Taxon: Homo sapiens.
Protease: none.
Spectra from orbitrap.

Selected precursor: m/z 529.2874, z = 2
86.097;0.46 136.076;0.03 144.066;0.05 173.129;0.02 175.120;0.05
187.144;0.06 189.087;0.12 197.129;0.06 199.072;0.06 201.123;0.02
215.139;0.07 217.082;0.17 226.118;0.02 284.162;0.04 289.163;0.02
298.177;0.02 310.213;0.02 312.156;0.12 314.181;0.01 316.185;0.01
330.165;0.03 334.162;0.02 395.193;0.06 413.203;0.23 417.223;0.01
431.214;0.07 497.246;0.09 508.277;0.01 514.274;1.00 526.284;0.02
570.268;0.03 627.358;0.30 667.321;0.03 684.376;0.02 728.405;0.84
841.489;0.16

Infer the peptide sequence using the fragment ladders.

Taking the precursor at m/z 529.2874 with its charge of 2+, we get a neutral mass of 1056.560 Da.

Stepping through the y ions from the C-terminus, beginning from water plus a proton (19.018):
y1 175.120: +156.102 = R
y2 289.163: +114.043 = N
y3 417.223: +128.060 = Q
y4 514.274: +97.051 = P
y5 627.358: +113.084 = L/I
y6 728.405: +101.047 = T
y7 841.489: +113.084 = L/I
Mass difference, last y ion to MH+: 216.08 = a mass that would fit C + L/I, or D + T, or E + S

The b-ion series, read from the N-terminus, with a start of 1.007 (one proton):
b2 217.082: +216.075 = a mass that would fit C + L/I, or D + T, or E + S
b3 330.165: +113.083 = L/I
b4 431.214: +101.049 = T

Reading, N- to C-terminus: (216.075 Da)LTLPQNR (unresolved stretches are given as masses). Any L could be I.

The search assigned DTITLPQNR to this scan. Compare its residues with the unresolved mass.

216.075 Da is DT, whose residues add up to 216.075.
Its calculated mass is 1056.556 Da, and the precursor gives 1056.560.

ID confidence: 99%
Marked peaks: Imm-L/I 86.097, y1 175.120, int(TI-CO) 187.144, a2 189.087, int(TI-H2O) 197.129, b2-H2O 199.072, int(TI) 215.139, b2 217.082, int(PQ) 226.118, y2 289.163, int(TIT-H2O) 298.177, b3-H2O 312.156, y5^2+ 314.181, int(TIT) 316.185, b3 330.165, b4-H2O 413.203, y3 417.223, b4 431.214, y4-NH3 497.246, y4 514.274, b5-H2O 526.284, y5 627.358, y6 728.405, y7 841.489